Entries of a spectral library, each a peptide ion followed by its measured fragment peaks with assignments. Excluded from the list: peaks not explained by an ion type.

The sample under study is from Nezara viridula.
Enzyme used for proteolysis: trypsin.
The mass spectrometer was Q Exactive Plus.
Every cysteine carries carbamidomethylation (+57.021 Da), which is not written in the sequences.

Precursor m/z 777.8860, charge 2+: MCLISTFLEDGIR
[133.0426,22] (imm. C(cam))
[173.1285,14] (internal IS-CO)
[175.1185,59] (y1)
[183.1125,15] (internal IS-H2O)
[199.1804,29] (internal LI-CO)
[201.1228,20] (internal IS)
[227.1747,15] (internal LI)
[246.1263,60] (internal CL-CO)
[264.0826,93] (a2)
[274.1209,87] (internal CL)
[292.0775,719] (b2)
[345.2234,309] (y3)
[377.1677,17] (a3)
[387.2035,71] (internal CLI)
[405.1614,606] (b3)
[460.2503,82] (y4)
[490.2504,48] (a4)
[518.2480,54] (b4)
[589.2934,89] (y5)
[702.3751,144] (y6)
[849.4440,199] (y7)
[950.4901,257] (y8)
[1019.5167,50] (y9-H2O)
[1037.5232,999] (y9)
[1132.6016,18] (y10-H2O)
[1150.6072,483] (y10)
[1245.6796,16] (y11-H2O)
[1263.6913,373] (y11)
[1423.7272,27] (y12)
Conf.: 99%

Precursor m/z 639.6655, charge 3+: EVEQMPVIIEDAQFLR
[175.1183,152] (y1)
[200.1023,83] (internal AQ)
[201.1225,121] (a2)
[211.1058,81] (b2-H2O)
[215.1395,95] (internal IE-CO)
[229.1177,95] (b2)
[233.1641,104] (internal FL-CO)
[243.1329,77] (internal IE)
[261.1585,79] (internal FL)
[358.1584,99] (b3)
[435.2682,138] (y3)
[468.2060,312] (b4-H2O)
[486.2180,133] (b4)
[563.3295,160] (y4)
[599.2494,105] (b5-H2O)
[617.2601,306] (b5)
[634.3628,499] (y5)
[714.3035,94] (b6)
[749.3895,817] (y6)
[813.3782,130] (b7)
[878.4349,999] (y7)
[991.5217,787] (y8)
[1104.5979,125] (y9)
Conf.: 99%

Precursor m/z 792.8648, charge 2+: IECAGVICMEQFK
[129.1020,86] (y1-H2O)
[133.0428,344] (imm. C(cam))
[147.1125,94] (y1)
[204.0798,154] (internal CA-CO)
[215.1387,435] (a2)
[228.1335,55] (internal AGV)
[232.0747,215] (internal CA)
[243.1331,447] (b2)
[289.0959,275] (internal CAG)
[294.1800,124] (y2)
[343.1063,77] (internal ECA-H2O)
[361.1155,47] (internal ECA)
[388.1638,199] (internal CAGV)
[403.1636,320] (b3)
[404.2281,75] (y3-H2O)
[405.2132,79] (y3-NH3)
[418.1375,53] (internal ECAG)
[421.1193,46] (internal CME)
[422.2397,132] (y3)
[531.2223,63] (b5)
[549.1785,63] (internal CMEQ)
[551.2852,144] (y4)
[602.2972,60] (a6)
[630.2863,103] (b6)
[671.8019,43] (y11 2+)
[682.3208,165] (y5)
[825.3181,50] (y6-NH3)
[842.3517,618] (y6)
[955.4351,999] (y7)
[1054.5039,222] (y8)
[1111.5258,787] (y9)
[1182.5626,458] (y10)
[1342.5940,371] (y11)
[1471.6410,46] (y12)
Conf.: 99%

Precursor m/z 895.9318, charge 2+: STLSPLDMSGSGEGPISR
[161.0919,42] (a2)
[175.1184,27] (y1)
[183.1487,102] (internal PL-CO)
[189.0865,132] (b2)
[201.1234,159] (internal LS)
[211.1434,42] (internal PL)
[262.1502,114] (y2)
[284.1600,356] (b3-H2O)
[302.1690,148] (b3)
[326.1706,243] (internal PLD)
[361.2090,29] (a4)
[371.1918,135] (b4-H2O)
[389.2002,245] (b4)
[413.2014,84] (internal SPLD)
[472.2871,42] (y4)
[529.3091,270] (y5)
[544.2429,47] (internal PLDMS)
[658.3521,44] (y6)
[692.8287,81] (y14-H2O 2+)
[701.8340,771] (y14 2+)
[715.3682,129] (y7)
[736.3463,34] (y15-H2O 2+)
[745.3492,253] (y15 2+)
[792.8874,34] (y16-H2O 2+)
[802.4053,96] (y8)
[859.4250,306] (y9)
[946.4589,488] (y10)
[1077.4960,383] (y11)
[1192.5319,361] (y12)
[1305.6176,115] (y13)
[1384.6514,35] (y14-H2O)
[1402.6635,999] (y14)
[1489.6903,205] (y15)
Conf.: 99%

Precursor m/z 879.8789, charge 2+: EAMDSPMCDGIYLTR
[136.0752,33] (imm. Y)
[173.0915,105] (a2)
[175.1183,107] (y1)
[183.0754,72] (b2-H2O)
[201.0867,269] (b2)
[203.0661,81] (internal DS)
[247.0736,95] (internal MD)
[276.1656,132] (y2)
[314.1170,139] (b3-H2O)
[316.0955,31] (internal MDS-H2O)
[334.1046,94] (internal MDS)
[389.1308,34] (internal PMC)
[389.2502,123] (y3)
[429.1421,74] (b4-H2O)
[447.1518,38] (b4)
[504.1576,55] (internal PMCD)
[516.1752,102] (b5-H2O)
[534.1847,42] (b5)
[552.3136,257] (y4)
[613.2895,330] (y10 2+)
[647.7990,43] (y11-H2O 2+)
[656.8024,126] (y11 2+)
[722.4180,290] (y6)
[837.4462,173] (y7)
[997.4746,298] (y8)
[1128.5139,151] (y9)
[1225.5675,999] (y10)
[1312.5991,268] (y11)
[1427.6243,253] (y12)
[1558.6656,41] (y13)
Conf.: 99%